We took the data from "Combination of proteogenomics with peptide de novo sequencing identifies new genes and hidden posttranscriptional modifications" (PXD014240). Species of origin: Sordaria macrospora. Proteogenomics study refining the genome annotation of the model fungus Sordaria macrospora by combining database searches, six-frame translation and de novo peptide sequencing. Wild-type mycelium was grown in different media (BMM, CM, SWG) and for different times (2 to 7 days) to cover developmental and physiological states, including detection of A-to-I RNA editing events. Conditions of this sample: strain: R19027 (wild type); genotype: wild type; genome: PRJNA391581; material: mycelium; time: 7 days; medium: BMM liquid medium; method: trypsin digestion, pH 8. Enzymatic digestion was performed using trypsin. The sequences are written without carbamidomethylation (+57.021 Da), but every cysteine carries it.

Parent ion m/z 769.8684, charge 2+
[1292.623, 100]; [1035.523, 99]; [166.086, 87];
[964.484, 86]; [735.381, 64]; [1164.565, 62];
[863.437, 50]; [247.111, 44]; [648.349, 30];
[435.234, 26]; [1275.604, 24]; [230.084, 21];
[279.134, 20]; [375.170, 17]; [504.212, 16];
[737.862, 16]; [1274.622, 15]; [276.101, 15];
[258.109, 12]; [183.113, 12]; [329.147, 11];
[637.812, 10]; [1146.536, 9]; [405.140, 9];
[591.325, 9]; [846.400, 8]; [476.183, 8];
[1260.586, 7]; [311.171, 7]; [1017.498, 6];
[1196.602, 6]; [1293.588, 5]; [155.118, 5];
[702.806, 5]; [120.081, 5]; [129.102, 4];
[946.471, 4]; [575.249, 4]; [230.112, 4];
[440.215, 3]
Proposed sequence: QM[+15.9949]EVAMDDTKKAR 90%
Modifications: oxidation on M2
Precursor error: -0.4 ppm
Matched intensity: 26%
Order not fixed by the main ion series: Q1-M2, M6-K11, A12-R13
Fragment annotation: 276.101 b2, 405.140 b3, 440.215 b4-64, 504.212 b4, 575.249 b5, 946.471 y8-18, 964.484 y8, 1035.523 y9, 1293.588 b11